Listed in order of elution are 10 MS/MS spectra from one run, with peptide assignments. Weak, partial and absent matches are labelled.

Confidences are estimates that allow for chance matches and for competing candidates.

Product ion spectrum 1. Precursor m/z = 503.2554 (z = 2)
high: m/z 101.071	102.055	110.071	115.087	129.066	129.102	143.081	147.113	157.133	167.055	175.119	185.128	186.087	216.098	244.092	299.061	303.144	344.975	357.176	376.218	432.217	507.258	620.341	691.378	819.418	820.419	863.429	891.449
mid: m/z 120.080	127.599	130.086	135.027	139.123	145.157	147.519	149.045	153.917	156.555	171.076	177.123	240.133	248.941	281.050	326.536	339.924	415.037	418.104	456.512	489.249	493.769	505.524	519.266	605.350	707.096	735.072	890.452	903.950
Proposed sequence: AANELMTQK 85%
Calculated monoisotopic mass: 1004.4961 Da | Intensity explained: 34%
Fragment matches: Q immonium 101.07; E immonium 102.06; a2 115.09; y1-H2O 129.10; y1-NH3 130.09; b2 143.08; y1 147.11; int(NEL) 357.18; y3 376.22; y7++ 432.22; y4-H2O 489.25; y4 507.26; y5 620.34; y7 863.43

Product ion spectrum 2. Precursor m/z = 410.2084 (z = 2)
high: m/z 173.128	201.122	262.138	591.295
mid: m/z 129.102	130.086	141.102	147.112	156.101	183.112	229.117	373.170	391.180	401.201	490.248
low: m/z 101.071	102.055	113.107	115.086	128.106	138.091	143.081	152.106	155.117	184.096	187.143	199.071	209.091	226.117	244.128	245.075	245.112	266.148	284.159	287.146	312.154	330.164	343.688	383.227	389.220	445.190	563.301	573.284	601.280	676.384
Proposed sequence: DLTVEDK 90%
Calculated monoisotopic mass: 818.4022 Da | Intensity explained: 76%
Fragment matches: E immonium 102.06; y1-H2O 129.10; y1-NH3 130.09; y1 147.11; a2 201.12; b2 229.12; y2-H2O 244.13; int(ED) 245.08; y2-NH3 245.11; y2 262.14; y5-H2O++ 287.15; b3-H2O 312.15; b3 330.16; y6-H2O++ 343.69; y3-H2O 373.17; y3 391.18; precursor-H2O++ 401.20; int(TVED) 445.19; y4 490.25; y5-H2O 573.28; y5 591.30

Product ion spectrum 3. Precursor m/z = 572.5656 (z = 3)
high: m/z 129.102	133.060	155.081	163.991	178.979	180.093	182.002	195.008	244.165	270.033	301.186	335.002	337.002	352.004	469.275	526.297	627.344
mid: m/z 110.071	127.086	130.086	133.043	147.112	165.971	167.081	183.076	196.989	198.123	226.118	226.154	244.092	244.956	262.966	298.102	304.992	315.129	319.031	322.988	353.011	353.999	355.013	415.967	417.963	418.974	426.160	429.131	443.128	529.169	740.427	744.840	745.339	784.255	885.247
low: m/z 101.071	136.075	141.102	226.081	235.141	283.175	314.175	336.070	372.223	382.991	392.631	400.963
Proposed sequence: no confident match

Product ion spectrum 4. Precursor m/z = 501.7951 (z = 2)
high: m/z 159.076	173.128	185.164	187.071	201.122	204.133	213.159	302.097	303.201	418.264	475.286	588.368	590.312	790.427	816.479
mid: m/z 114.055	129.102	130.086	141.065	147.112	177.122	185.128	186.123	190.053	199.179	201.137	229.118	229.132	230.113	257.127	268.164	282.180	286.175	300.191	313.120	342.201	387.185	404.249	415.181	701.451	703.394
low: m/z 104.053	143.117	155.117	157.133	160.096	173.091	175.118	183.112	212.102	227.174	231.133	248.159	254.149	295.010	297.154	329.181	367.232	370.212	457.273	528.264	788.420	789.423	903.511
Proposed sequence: VISAVEEKK 75%
Fragment matches: y1-H2O 129.10; y1-NH3 130.09; y1 147.11; a2 185.16; b2 213.16; b3-H2O 282.18; b3 300.19; y3 404.25; y6 703.39; y7 790.43; y8 903.51
Another precursor seems to contribute: DADLIATVGK (2+), giving b2 187.07; y2 204.13; b3 302.10; y3 303.20; b4 415.18; y5 475.29; b5 528.26; y6 588.37; y7 701.45; y8 816.48

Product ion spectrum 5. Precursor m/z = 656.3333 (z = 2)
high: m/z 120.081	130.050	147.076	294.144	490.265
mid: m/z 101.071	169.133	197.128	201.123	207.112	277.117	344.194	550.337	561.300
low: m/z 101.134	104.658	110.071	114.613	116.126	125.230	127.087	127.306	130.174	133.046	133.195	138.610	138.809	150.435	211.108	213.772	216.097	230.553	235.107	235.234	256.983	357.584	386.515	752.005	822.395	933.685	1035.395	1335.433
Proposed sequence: FSLSQSTAPVFQ 75%
Fragment matches: Q immonium 101.07; F immonium 120.08; y1-NH3 130.05; y1 147.08; int(PV-CO) 169.13; int(PV) 197.13; int(SL) 201.12; a2 207.11; int(SQ) 216.10; b2 235.11; y2-NH3 277.12; y2 294.14; int(PVF) 344.19; y4 490.27; y5 561.30; b8 822.40

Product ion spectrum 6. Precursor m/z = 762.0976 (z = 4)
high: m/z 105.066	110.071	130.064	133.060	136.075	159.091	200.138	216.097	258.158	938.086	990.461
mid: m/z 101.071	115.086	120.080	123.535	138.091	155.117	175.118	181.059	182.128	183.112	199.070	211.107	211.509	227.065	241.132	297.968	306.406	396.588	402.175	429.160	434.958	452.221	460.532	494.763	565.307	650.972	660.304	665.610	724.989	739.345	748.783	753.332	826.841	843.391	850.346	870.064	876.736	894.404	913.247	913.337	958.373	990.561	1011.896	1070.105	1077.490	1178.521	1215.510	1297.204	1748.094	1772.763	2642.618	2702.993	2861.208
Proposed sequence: no reliable match

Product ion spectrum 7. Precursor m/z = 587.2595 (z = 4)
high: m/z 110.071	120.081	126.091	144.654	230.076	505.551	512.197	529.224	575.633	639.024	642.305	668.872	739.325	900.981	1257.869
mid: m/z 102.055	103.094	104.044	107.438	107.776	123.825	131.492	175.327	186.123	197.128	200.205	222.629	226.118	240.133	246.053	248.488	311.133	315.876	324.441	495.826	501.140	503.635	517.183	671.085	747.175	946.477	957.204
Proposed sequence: unidentified

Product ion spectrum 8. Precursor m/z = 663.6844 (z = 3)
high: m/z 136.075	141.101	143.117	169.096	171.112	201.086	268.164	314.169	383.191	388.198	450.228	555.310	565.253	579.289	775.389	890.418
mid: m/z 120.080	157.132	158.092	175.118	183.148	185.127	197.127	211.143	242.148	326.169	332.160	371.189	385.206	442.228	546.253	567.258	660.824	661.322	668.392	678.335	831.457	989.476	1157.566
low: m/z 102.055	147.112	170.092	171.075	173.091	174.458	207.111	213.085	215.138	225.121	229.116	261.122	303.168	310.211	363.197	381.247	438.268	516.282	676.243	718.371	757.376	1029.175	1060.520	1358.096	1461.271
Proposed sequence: unidentified

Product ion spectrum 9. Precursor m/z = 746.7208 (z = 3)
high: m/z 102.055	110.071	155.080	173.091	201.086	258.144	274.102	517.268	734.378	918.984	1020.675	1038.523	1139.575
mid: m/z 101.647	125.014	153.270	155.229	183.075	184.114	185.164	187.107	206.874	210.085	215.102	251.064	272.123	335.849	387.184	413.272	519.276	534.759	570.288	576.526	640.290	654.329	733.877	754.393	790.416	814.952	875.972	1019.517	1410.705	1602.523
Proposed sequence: no confident match

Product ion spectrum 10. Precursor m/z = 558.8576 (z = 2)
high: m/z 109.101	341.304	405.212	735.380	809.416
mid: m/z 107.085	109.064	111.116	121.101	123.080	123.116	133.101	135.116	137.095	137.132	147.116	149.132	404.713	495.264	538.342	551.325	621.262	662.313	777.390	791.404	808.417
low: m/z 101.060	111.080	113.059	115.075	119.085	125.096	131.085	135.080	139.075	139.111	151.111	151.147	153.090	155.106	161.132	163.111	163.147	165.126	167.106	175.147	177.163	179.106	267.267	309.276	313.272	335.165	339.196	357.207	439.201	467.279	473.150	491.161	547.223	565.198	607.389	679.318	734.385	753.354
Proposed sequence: unknown

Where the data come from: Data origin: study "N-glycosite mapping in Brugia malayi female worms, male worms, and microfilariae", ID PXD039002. Organism: Brugia malayi. Sample details: material: whole worms; time: adult female; treatment: PNGase F deglycosylation in 18O water; extract: total tryptic peptides (no enrichment). Proteins were subjected to digestion with trypsin. Which instrument and fragmentation? Q Exactive and HCD.